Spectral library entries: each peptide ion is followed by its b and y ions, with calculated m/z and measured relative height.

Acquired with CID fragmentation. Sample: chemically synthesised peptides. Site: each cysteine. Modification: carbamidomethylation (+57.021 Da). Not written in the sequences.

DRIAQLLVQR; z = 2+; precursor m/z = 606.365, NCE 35
272.135 20 b2
385.219 10 b3
402.246 30 y3
515.330 30 y4
548.851 999 y9++
584.315 30 b5
628.414 40 y5
697.399 30 b6
756.473 40 y6
810.483 70 b7
827.510 80 y7
909.552 60 b8
940.594 80 y8
1037.610 60 b9

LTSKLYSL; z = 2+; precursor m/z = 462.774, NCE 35
215.139 297 b2
219.134 140 y2
382.197 78 y3
397.226 125 b7++
406.232 62 y7++
430.266 31 b4
495.281 31 y4
543.350 47 b5
623.376 31 y5
706.413 187 b6
710.408 999 y6
793.445 203 b7
811.456 140 y7

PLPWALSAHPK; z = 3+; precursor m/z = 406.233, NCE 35
211.144 100 b2
226.634 20 y4++
244.166 70 y2
270.150 90 y5++
326.692 180 y6++
362.211 20 y7++
381.224 20 y3
452.262 90 y4
487.266 40 b9++
503.777 999 y9++
539.294 420 y5
560.319 20 y10++
565.313 360 b5
652.378 70 y6
678.397 50 b6
723.415 30 y7

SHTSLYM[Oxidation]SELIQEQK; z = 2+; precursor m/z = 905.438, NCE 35
275.171 34 y2
326.146 69 b3
404.214 69 y3
413.178 52 b4
526.262 138 b5
532.273 362 y4
561.279 34 y9++
583.263 17 b10++
642.811 34 y10++
645.357 293 y5
689.325 190 b6
699.353 34 y11++
703.835 52 b12++
742.869 17 y12++
758.441 224 y6
768.356 34 b13++
793.393 86 y13++
832.385 310 b14++
836.361 207 b7
861.922 121 y14++
887.483 999 y7
923.393 69 b8
974.515 327 y8
1052.435 172 b9
1121.551 241 y9
1165.519 276 b10
1278.604 586 b11
1284.614 534 y10
1397.698 138 y11
1406.662 241 b12
1484.730 310 y12
1535.705 172 b13
1585.778 310 y13
1663.763 52 b14